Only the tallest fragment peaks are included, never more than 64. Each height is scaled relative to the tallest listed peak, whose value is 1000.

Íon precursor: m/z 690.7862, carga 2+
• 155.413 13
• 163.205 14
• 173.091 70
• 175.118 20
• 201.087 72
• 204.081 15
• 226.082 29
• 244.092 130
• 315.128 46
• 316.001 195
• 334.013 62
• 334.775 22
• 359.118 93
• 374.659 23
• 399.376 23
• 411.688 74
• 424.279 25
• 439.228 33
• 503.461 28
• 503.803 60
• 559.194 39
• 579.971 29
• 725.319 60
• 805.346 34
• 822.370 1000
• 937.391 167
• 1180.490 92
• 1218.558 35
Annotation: a2 (173.091), y1 (175.118), b2 (201.087), EN-18 internal (226.082), EN internal (244.092), b3 (315.128), NED internal (359.118), y7^2 (411.688), y3 (439.228), b5 (559.194), y6 (725.319), y7-17 (805.346), y7 (822.370), y8 (937.391), y10 (1180.490)
Peptide candidates:
1) AENEDPGNDTYR, almost certain, 99%
Elemental formula: C55H81N17O25
Calculated monoisotopic mass: 1379.5590 Da
Matched intensity: 78%
Backbone bonds with an ion: 7 of 11
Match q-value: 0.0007

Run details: Taxon: Arabidopsis thaliana. Sample details: strain: PSB-D cell culture; material: cell suspension culture cells. The protein sample was treated with trypsin for digestion. Instrument used: Q Exactive.